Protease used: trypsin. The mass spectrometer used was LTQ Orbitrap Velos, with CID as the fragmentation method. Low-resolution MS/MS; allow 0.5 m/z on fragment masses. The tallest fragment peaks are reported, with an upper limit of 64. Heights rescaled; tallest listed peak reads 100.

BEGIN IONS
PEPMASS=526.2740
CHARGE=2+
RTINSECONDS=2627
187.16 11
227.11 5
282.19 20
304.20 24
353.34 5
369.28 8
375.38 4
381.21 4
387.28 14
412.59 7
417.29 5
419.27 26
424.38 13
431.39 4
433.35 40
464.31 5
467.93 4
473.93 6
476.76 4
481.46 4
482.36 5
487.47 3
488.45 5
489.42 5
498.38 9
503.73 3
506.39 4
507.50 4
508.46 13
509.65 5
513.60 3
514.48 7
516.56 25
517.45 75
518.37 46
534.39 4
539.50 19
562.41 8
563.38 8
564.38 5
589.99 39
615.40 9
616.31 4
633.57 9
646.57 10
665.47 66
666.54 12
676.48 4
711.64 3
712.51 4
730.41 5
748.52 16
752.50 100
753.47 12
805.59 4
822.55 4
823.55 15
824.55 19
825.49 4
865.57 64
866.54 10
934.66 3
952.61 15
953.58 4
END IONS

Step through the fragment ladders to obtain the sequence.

Precursor: m/z 526.2740; charge: 2+; neutral mass: 1050.533 Da.

Stepping through the y ions from the C-terminus, beginning from water plus a proton (19.018):
y2 304.20: +285.18 = a mass that would fit E + R, or V + W
y3 419.27: +115.07 = D
y4 518.37: +99.10 = V
y5 665.47: +147.10 = F
y6 752.50: +87.03 = S
y7 865.57: +113.07 = L/I
y8 952.61: +87.04 = S
Last y ion to whole peptide (MH+): 98.93 = V

b ions in order from the N-terminus, measured from a proton (1.007):
b(n) 187.16: +186.15 = a mass that would fit W, or A + D, or E + G, or S + V
b(n) 387.28: +200.12 = a mass that would fit A + E, or C + P, or L/I + S, or T + V
b(n) 534.39: +147.11 = F
b(n) 633.57: +99.18 = V
b(n) 748.52: +114.95 = D
MH+ - H2O - last b ion: 285.01 = a mass that would fit E + R, or V + W

What the steps support is VSLSFVD<gap 285.18>; they leave the rest open. I and L are not distinguished.

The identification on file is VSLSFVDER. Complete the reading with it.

- ER: calculated 285.144, observed 285.18
Whole peptide: calculated 1050.535 Da, measured 1050.533.

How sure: 0.99
Peak assignments:
187.16: b2
282.19: b3-H2O
304.20: y2
369.28: b4-H2O
387.28: b4
419.27: y3
424.38: y7-H2O++
433.35: y7++
506.39: a5
517.45: precursor-H2O++
518.37: y4
534.39: b5
615.40: b6-H2O
616.31: b6-H2O 13C
633.57: b6
665.47: y5
666.54: y5 13C
730.41: b7-H2O
748.52: b7
752.50: y6
753.47: y6 13C
865.57: y7
866.54: y7 13C
934.66: y8-H2O
952.61: y8
953.58: y8 13C